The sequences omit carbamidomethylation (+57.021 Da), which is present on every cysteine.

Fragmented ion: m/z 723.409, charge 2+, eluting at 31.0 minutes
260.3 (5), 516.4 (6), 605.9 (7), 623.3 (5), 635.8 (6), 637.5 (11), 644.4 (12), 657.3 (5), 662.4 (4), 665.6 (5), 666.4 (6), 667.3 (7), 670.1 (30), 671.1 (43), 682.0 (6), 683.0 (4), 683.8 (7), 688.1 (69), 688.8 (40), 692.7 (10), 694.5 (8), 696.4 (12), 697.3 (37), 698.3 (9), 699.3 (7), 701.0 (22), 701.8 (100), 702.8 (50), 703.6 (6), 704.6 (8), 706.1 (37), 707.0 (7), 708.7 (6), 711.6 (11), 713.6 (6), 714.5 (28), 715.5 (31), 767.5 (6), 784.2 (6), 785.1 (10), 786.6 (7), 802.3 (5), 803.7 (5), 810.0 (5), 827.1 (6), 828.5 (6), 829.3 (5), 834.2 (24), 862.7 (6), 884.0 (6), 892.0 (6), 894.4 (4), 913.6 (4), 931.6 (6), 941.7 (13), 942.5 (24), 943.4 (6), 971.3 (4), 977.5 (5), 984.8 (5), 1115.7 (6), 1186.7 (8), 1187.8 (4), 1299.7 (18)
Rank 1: TAFALNLAQNAALK (99%)
Calculated mass: 1444.8038 Da; Intensity explained: 20%; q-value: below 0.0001; Order not fixed by the main ion series: T1-A2, F3-L5, N10-A11
Fragment matches: 260.3 -> y2 | 516.4 -> y5 | 637.5 -> y12²⁺ | 644.4 -> y6 | 714.5 -> prec-H2O²⁺ | 715.5 -> y7 | 802.3 -> b8 | 828.5 -> y8 | 913.6 -> b9-NH3 | 942.5 -> y9 | 943.4 -> y9 13C | 1115.7 -> b11 | 1186.7 -> b12 | 1187.8 -> b12 13C | 1299.7 -> b13

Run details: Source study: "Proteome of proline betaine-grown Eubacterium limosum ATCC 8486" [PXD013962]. Taxonomy: Eubacterium limosum. The sample: strain: ATCC 8486; material: cells; medium: defined medium with 50 mM proline betaine; treatment: growth substrate proline betaine. Cleavage enzyme: trypsin. The mass spectrometer used for acquisition was Orbitrap Fusion. Fragments were measured at unit resolution, so match them within 0.5 m/z.